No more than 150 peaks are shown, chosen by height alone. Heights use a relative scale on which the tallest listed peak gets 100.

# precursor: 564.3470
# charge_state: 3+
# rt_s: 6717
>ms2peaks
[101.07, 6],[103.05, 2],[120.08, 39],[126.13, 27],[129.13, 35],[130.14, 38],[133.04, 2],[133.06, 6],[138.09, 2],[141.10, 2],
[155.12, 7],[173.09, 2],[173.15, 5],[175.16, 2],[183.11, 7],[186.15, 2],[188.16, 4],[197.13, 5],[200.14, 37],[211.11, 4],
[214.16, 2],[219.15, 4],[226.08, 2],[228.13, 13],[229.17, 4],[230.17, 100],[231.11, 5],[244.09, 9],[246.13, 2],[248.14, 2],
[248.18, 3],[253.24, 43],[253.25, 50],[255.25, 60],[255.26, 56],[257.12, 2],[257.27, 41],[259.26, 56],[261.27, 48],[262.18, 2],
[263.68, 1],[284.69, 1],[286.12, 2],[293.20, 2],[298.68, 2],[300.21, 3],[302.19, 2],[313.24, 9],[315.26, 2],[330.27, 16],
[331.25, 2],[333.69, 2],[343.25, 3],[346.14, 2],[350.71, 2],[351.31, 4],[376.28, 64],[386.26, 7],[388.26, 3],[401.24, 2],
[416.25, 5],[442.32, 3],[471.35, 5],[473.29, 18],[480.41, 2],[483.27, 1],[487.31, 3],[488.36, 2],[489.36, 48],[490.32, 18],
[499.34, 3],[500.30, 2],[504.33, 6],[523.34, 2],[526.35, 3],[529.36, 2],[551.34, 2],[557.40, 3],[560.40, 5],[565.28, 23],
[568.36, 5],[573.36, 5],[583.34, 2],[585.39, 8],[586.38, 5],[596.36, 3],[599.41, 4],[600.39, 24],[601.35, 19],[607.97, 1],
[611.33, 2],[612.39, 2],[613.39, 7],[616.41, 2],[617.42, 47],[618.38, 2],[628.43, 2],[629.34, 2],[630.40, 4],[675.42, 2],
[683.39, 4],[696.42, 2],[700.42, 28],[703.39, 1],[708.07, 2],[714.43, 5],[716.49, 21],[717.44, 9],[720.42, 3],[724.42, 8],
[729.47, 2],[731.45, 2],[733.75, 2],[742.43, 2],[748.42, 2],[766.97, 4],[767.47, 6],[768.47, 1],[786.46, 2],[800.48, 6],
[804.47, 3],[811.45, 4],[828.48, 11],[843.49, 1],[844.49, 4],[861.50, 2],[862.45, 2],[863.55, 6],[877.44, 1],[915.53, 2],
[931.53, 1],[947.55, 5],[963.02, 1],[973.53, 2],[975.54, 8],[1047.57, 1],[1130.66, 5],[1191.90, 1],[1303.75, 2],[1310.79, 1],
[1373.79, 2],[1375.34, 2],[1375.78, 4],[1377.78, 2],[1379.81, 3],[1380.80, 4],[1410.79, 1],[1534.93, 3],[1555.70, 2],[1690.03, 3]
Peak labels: 230.17: whole tag | 376.28: y(1) | 489.36: y(2) | 617.42: y(3) | 120.08: imm(F) | 130.14: reporter | 200.14: a(2) | 129.13: reporter | 700.42: b(4) | 126.13: reporter | 600.39: y(3)-17 | 716.49: y(4) | 601.35: int(K[TMT6plex]DQ) | 228.13: b(2) | 828.48: b(5) | 975.54: b(6) | 585.39: b(3) | 863.55: y(5) | 101.07: imm(Q) | 800.48: a(5) | 568.36: b(3)-17 | 586.38: int(LK[TMT6plex]D) | 471.35: y(2)-18 | 714.43: int(LK[TMT6plex]DQ) | 947.55: a(6) | 811.45: b(5)-17 | 599.41: y(3)-18 | 683.39: b(4)-17 | 211.11: b(2)-17 | 557.40: a(3) | 748.42: int(K[TMT6plex]DQF) | 350.71: b(4)^2 | 293.20: b(3)^2 | 284.69: b(3)-17^2
Match: NLK[TMT6plex]DQFVQLK[TMT6plex]
Confidence: 99%
Other candidates: none found
Molecular formula: C72[13C]8H133N17[15N]2O20
Monoisotopic mass: 1690.0183 Da
Precursor mass error: +0.5 ppm
Share of listed intensity explained: 46%
Cleavages seen: 8 of 9
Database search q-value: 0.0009
Protein: EF-hand domain-containing protein (MGAL_10B079680, A0A8B6CJY1)
Protein positions: 291-300
Neutral mass: 1690.019 Da
Order not shown by the fragments: N1-L2

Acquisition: The sample comes from Mytilus galloprovincialis. The sample: material: oocytes; multiplexed conditions: seawater control, DMSO 1.5 M, ethylene glycol 1.5 M, each cryoprotectant with flash freezing or monitored slow freezing; fraction: 6. Cleavage enzyme: trypsin. What were the spectra measured on? LTQ Orbitrap Elite.